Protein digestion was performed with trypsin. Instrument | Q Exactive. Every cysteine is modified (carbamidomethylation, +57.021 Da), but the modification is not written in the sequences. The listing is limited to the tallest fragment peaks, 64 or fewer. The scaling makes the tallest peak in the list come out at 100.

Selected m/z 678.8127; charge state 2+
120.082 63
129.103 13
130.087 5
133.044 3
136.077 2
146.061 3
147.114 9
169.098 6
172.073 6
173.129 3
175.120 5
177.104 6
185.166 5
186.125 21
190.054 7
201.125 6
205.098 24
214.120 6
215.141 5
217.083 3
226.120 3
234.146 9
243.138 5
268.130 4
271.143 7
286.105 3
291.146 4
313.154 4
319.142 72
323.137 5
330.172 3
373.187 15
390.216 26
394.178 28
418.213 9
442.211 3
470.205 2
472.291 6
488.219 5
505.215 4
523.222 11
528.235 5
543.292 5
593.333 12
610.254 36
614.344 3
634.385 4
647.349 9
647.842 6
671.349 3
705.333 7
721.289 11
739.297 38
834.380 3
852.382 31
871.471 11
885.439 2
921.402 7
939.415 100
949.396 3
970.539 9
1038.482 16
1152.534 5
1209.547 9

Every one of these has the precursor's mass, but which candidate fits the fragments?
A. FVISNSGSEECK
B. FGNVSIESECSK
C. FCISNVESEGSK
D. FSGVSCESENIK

(B)

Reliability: very high
Peak identities: 939.415 = y8, 319.142 = b3, 120.082 = Imm-F, 739.297 = y6, 610.254 = y5, 852.382 = y7, 394.178 = y3, 390.216 = a4, 205.098 = b2, 186.125 = internal-NV-CO, 1038.482 = y9, 129.103 = y1-H2O, 523.222 = y4, 721.289 = y6-H2O, 147.114 = y1, 234.146 = y2, 1209.547 = y11, 418.213 = b4, 921.402 = y8-H2O, 271.143 = internal-GNV, 177.104 = a2, 214.120 = internal-NV, 172.073 = internal-GN, 201.125 = internal-SI, 488.219 = b5-NH3, 130.087 = y1-NH3, 1152.534 = y10, 505.215 = y4-H2O, 291.146 = a3, 173.129 = internal-SI-CO, 217.083 = internal-ES, 133.044 = Imm-C(cam)